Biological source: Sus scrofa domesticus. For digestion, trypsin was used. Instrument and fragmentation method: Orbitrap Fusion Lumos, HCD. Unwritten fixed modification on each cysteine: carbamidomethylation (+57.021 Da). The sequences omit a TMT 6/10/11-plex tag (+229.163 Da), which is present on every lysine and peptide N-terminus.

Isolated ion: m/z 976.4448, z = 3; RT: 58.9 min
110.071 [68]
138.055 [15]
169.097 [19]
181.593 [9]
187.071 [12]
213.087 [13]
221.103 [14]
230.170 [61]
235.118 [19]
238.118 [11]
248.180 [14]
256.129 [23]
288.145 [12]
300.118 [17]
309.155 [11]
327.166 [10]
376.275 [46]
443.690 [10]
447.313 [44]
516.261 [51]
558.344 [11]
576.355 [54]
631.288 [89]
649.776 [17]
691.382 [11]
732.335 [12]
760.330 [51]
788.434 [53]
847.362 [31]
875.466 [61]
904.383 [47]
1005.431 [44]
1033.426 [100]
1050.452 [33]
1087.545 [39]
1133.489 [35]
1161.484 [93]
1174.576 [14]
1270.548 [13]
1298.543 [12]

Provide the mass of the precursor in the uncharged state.
Multiplying (m/z − 1.00728) by 3 gives a neutral mass of 2926.313 Da.

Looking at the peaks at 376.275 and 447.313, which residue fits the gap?
The observed gap, 71.038, agrees with the residue mass of alanine (A), 71.037.

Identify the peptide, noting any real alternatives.
GGGDDESGEQHPASAESPDSPDEAK
Confidence: confident, 99%

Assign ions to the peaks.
{"376.275": "y1", "447.313": "y2", "576.355": "y3", "691.382": "y4", "788.434": "y5", "875.466": "y6", "1087.545": "y8", "1174.576": "y9", "516.261": "b4", "631.288": "b5", "760.330": "b6", "847.362": "b7", "904.383": "b8", "1033.426": "b9", "1161.484": "b10", "1298.543": "b11", "649.776": "b11++", "558.344": "y3-H2O", "732.335": "a6", "1005.431": "a9", "1133.489": "a10", "1270.548": "a11", "169.097": "int(PA)", "187.071": "int(GE)", "213.087": "int(PD)", "235.118": "int(HP)", "238.118": "int(PAS-H2O)", "256.129": "int(PAS)", "300.118": "int(SPD)", "327.166": "int(PASA)", "110.071": "imm. H", "230.170": "cleaved tag"}